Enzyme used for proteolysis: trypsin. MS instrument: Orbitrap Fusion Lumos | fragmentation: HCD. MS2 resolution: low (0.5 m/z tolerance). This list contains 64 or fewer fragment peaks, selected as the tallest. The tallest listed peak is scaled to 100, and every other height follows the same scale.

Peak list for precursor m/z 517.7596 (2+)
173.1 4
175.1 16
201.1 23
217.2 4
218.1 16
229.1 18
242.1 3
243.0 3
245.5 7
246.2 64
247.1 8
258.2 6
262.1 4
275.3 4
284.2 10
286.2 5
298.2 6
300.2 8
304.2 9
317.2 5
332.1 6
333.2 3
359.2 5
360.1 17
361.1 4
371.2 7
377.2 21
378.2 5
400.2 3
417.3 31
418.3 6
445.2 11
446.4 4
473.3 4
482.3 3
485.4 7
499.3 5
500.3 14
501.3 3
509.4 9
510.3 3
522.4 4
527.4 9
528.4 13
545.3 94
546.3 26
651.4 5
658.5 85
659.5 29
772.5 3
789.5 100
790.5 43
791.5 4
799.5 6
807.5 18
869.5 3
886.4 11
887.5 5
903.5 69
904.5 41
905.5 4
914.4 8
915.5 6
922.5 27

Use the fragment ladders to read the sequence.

The precursor's neutral mass is 1033.505 Da, given m/z 517.7596 and charge 2+.

Reading from the C-terminal end, the y series starts at water plus a proton (19.018):
y1 175.1: +156.1 = R
y2 304.2: +129.1 = E
y3 417.3: +113.1 = L/I
y4 545.3: +128.0 = K/Q
y5 658.5: +113.2 = L/I
y6 789.5: +131.0 = M
y7 903.5: +114.0 = N
Remaining mass between the last y ion and MH+: 131.0 = M

b series read N-terminus first; origin at a proton (1.007):
b2 246.2: +245.2 = possibly M + N (order not shown)
b3 377.2: +131.0 = M

So the match is MNMLQLER, and its mass works out to 1033.505 Da. The steps do not tell L from I or K from Q, so the letters chosen there are not shown by the ladders.

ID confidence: very high
Fragment annotation: {"y1": 175.1, "a2": 218.1, "b2-NH3": 229.1, "b2": 246.2, "y2-H2O": 286.2, "y2": 304.2, "b3-H2O": 359.2, "b3-NH3": 360.1, "b3-NH3 isotope": 361.1, "b3": 377.2, "b3 isotope": 378.2, "y3-NH3": 400.2, "y3": 417.3, "y3 isotope": 418.3, "b4-NH3": 473.3, "y4-H2O": 527.4, "y4-NH3": 528.4, "y4": 545.3, "y4 isotope": 546.3, "y5": 658.5, "y5 isotope": 659.5, "y6-NH3": 772.5, "y6": 789.5, "y6 isotope": 790.5, "y7-NH3": 886.4, "y7-NH3 isotope": 887.5, "y7": 903.5, "y7 isotope": 904.5}